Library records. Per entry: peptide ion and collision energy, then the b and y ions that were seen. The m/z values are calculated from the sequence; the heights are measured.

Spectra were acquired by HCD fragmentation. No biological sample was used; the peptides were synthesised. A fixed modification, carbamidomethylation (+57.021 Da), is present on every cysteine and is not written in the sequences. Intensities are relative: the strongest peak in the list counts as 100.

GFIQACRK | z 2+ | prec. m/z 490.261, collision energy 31
147.113 <2%> y(1)
205.097 <25%> b(2)
303.214 <4%> y(2)
318.181 <10%> b(3)
331.674 <13%> y(5)++
388.216 <41%> y(6)++
461.750 <8%> y(7)++
463.245 <15%> y(3)
534.282 <63%> y(4)
662.340 <100%> y(5)
775.424 <39%> y(6)
833.409 <1%> b(7)

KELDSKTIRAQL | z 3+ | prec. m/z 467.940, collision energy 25
132.102 <6%> y(1)
351.219 <4%> y(6)++
401.719 <4%> b(7)++
415.266 <4%> y(7)++
458.782 <100%> y(8)++
486.256 <46%> b(4)
487.299 <4%> y(4)
516.296 <2%> y(9)++
572.838 <12%> y(10)++
573.288 <2%> b(5)
600.383 <12%> y(5)
635.859 <10%> b(11)++
637.359 <26%> y(11)++
701.430 <30%> y(6)

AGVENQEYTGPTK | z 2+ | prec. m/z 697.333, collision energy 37
129.066 <9%> b(2)
147.113 <16%> y(1)
228.134 <32%> b(3)
248.160 <9%> y(2)
345.213 <48%> y(3)
357.177 <12%> b(4)
402.235 <100%> y(4)
471.220 <9%> b(5)
503.282 <75%> y(5)
599.278 <2%> b(6)
666.346 <58%> y(6)
795.388 <50%> y(7)
923.447 <20%> y(8)
1037.490 <40%> y(9)
1166.532 <26%> y(10)

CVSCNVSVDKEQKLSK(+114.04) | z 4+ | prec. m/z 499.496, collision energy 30
131.081 <1%> y(1)++
197.127 <1%> y(4)+++
231.140 <1%> y(3)++
260.106 <27%> b(2)
261.156 <13%> y(1)
347.138 <12%> b(3)
348.188 <16%> y(2)
425.902 <1%> y(10)+++
461.272 <5%> y(3)
487.785 <7%> y(7)++
507.169 <8%> b(4)
545.299 <19%> y(8)++
550.282 <3%> y(13)+++
579.293 <4%> y(14)+++
589.367 <4%> y(4)
594.833 <22%> y(9)++
621.212 <38%> b(5)
638.349 <100%> y(10)++
687.883 <16%> y(11)++
717.425 <5%> y(5)
720.280 <4%> b(6)
744.904 <11%> y(12)++
846.468 <6%> y(6)
868.436 <3%> y(14)++
974.563 <2%> y(7)
1089.590 <2%> y(8)

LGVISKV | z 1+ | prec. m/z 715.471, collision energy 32
171.113 <10%> b(2)
246.181 <37%> y(2)
270.181 <100%> b(3)
333.213 <55%> y(3)
383.265 <17%> b(4)
446.297 <23%> y(4)
470.297 <18%> b(5)
545.366 <4%> y(5)
598.392 <12%> b(6)
602.387 <7%> y(6)

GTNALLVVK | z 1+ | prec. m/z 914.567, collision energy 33
147.113 <18%> y(1)
246.181 <26%> y(2)
273.119 <16%> b(3)
344.156 <99%> b(4)
345.250 <46%> y(3)
457.241 <100%> b(5)
458.334 <55%> y(4)
570.325 <95%> b(6)
571.418 <17%> y(5)
642.455 <7%> y(6)
669.393 <64%> b(7)
768.461 <13%> b(8)

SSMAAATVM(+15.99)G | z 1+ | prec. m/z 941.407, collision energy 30
223.075 <100%> y(2)
306.112 <13%> b(3)
322.143 <30%> y(3)
377.149 <31%> b(4)
423.191 <19%> y(4)
448.186 <31%> b(5)
519.223 <16%> b(6)
620.271 <13%> b(7)

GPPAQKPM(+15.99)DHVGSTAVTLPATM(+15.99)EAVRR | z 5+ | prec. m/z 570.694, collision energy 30
155.081 <14%> b(2)
175.119 <6%> y(1)
252.134 <1%> b(3)
323.171 <1%> b(4)
349.519 <23%> y(9)+++
439.729 <4%> y(7)++
451.230 <4%> b(5)
475.248 <7%> y(8)++
523.774 <100%> y(9)++
564.279 <3%> b(17)+++
579.325 <1%> b(6)
580.316 <12%> y(10)++
616.298 <3%> b(12)++
630.840 <27%> y(11)++
659.814 <5%> b(13)++
676.349 <1%> y(19)+++
680.374 <7%> y(12)++
710.338 <7%> b(14)++
715.893 <3%> y(13)++
725.361 <1%> y(20)+++
745.856 <25%> b(15)++
757.712 <3%> y(21)+++
795.391 <14%> b(16)++
800.411 <1%> y(22)+++
838.443 <11%> y(16)++
845.914 <7%> b(17)++
866.776 <1%> y(24)+++
902.457 <1%> b(18)++

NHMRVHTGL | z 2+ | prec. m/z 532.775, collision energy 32
132.102 <14%> y(1)
252.109 <88%> b(2)
290.171 <15%> y(3)
383.150 <14%> b(3)
388.193 <53%> b(6)++
427.230 <13%> y(4)
438.716 <26%> b(7)++
467.227 <36%> b(8)++
475.753 <44%> y(8)++
638.319 <30%> b(5)
682.399 <25%> y(6)
775.378 <44%> b(6)
813.440 <100%> y(7)

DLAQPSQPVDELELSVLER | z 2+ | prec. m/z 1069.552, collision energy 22
175.119 <3%> y(1)
229.118 <20%> b(2)
300.155 <21%> b(3)
304.162 <4%> y(2)
417.246 <8%> y(3)
428.214 <26%> b(4)
516.314 <4%> y(4)
525.267 <2%> b(5)
603.346 <11%> y(5)
612.299 <3%> b(6)
699.877 <1%> y(12)++
716.430 <6%> y(6)
740.357 <21%> b(7)
763.907 <1%> y(13)++
845.473 <5%> y(7)
855.949 <100%> y(15)++
919.978 <19%> y(16)++
936.479 <2%> b(9)
955.497 <8%> y(17)++
958.557 <3%> y(8)
1051.505 <1%> b(10)
1087.599 <3%> y(9)
1202.626 <7%> y(10)
1293.632 <1%> b(12)
1301.695 <1%> y(11)
1398.747 <56%> y(12)
1422.675 <2%> b(13)
1526.806 <4%> y(13)
1535.759 <3%> b(14)
1613.838 <4%> y(14)
1710.891 <45%> y(15)

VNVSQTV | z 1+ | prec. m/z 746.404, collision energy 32
118.086 <9%> y(1)
214.119 <100%> b(2)
219.134 <10%> y(2)
313.187 <36%> b(3)
347.193 <6%> y(3)
400.219 <12%> b(4)
434.225 <7%> y(4)
528.278 <26%> b(5)
629.325 <15%> b(6)
647.336 <4%> y(6)